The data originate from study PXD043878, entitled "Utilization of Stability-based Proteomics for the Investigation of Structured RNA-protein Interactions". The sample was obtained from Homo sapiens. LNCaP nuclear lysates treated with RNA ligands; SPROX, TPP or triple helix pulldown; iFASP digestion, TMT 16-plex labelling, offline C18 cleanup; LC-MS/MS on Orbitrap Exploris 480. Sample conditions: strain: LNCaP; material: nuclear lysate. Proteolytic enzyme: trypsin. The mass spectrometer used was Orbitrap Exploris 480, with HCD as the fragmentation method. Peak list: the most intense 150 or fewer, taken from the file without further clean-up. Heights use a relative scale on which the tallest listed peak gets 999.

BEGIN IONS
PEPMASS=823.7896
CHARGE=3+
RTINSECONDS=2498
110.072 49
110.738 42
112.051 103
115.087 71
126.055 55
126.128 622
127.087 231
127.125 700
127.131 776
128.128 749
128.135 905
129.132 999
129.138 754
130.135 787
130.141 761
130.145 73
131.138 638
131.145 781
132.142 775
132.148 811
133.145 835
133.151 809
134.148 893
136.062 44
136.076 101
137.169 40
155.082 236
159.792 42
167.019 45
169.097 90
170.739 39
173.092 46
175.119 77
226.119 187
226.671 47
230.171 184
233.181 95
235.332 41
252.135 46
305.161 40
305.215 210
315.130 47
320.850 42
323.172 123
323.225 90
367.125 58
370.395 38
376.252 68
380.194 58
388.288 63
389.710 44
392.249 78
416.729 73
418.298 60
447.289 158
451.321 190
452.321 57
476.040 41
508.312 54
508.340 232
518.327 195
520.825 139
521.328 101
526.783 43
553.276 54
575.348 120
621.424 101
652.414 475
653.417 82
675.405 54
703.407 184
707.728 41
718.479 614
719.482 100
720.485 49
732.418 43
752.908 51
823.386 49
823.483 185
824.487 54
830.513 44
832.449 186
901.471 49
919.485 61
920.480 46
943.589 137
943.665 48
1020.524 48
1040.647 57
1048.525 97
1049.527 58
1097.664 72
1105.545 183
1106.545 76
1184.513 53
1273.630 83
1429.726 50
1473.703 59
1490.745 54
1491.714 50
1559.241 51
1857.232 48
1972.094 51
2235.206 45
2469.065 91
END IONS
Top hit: [TMTpro]-AAAGQESEGPAVGPPQPLGK[TMTpro]
Conf.: 99%
PTMs: a TMTpro tag on the N-terminus and a TMTpro tag on K20; Molecular formula: C96[13C]14H179N25[15N]4O34; Share of listed intensity explained: 83%; Cleavages seen: 17 of 19; Residues whose order the peaks leave open: P10-A11, P15-Q16
Ions assigned:
ion	m/z
reporter ion	129.132
reporter ion	128.135
reporter ion	134.148
reporter ion	133.145
reporter ion	132.148
reporter ion	133.151
reporter ion	130.135
reporter ion	131.145
reporter ion	127.131
reporter ion	132.142
reporter ion	130.141
reporter ion	129.138
reporter ion	128.128
reporter ion	127.125
reporter ion	131.138
reporter ion	126.128
y4+	718.479
internal-GP	155.082
y2+	508.340
internal-GP-CO	127.087
intact tag	305.215
b3+	518.327
y1+	451.321
internal-PQ	226.119
b6+	832.449
b5+	703.407
b9+	1105.545
b2+	447.289
y7++	520.825
y6+	943.589
internal-PPQ	323.172
b4+	575.348
y7++ M+1	521.328
y3+	621.424
y4+ M+1	719.482
b8+	1048.525
internal-PA	169.097
b11+	1273.630
b9+ M+1	1106.545
reporter ion	130.145
y8+	1097.664
b1+	376.252
b7+	919.485
internal-GPPQ	380.194
b8+ M+1	1049.527
y1+ M+1	452.321
y7+	1040.647
b13+	1429.726
y4+ M+2	720.485
b7-H2O+	901.471
a8+	1020.524
internal-GQE	315.130
internal-GPP	252.135
b7+ M+1	920.480